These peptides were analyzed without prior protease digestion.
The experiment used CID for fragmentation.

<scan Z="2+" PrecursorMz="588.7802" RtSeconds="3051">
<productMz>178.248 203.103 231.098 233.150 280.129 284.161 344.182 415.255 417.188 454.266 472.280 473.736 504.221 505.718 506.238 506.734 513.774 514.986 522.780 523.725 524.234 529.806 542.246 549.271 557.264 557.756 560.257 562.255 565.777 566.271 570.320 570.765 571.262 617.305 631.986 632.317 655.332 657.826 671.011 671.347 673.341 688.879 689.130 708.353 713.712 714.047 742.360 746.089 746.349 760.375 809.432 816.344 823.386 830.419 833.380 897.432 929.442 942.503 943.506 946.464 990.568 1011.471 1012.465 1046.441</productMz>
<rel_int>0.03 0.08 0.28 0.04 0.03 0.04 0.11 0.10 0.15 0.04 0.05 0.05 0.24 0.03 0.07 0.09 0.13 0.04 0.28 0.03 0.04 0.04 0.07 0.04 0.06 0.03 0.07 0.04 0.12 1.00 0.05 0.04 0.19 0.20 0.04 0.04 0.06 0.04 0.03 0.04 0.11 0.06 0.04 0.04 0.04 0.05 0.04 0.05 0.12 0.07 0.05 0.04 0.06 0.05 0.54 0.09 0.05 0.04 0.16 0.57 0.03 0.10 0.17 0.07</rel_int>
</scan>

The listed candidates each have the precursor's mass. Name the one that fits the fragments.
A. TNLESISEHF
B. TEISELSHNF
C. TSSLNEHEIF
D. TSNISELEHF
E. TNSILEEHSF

B, namely TEISELSHNF. b and y ion matches: 2 for A, 16 for B, 2 for C, 2 for D and 2 for E.

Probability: 0.99
Annotated peaks: 946.464 -> y8 | 833.380 -> y7 | 231.098 -> b2 | 504.221 -> y4 | 617.305 -> y5 | 417.188 -> y3 | 746.349 -> y6 | 673.341 -> b6 | 344.182 -> b3 | 1011.471 -> b9 | 897.432 -> b8 | 203.103 -> a2 | 506.238 -> b9++ | 560.257 -> b5 | 542.246 -> b5-H2O | 760.375 -> b7 | 655.332 -> b6-H2O | 473.736 -> y8++ | 929.442 -> y8-NH3 | 742.360 -> b7-H2O | 280.129 -> y2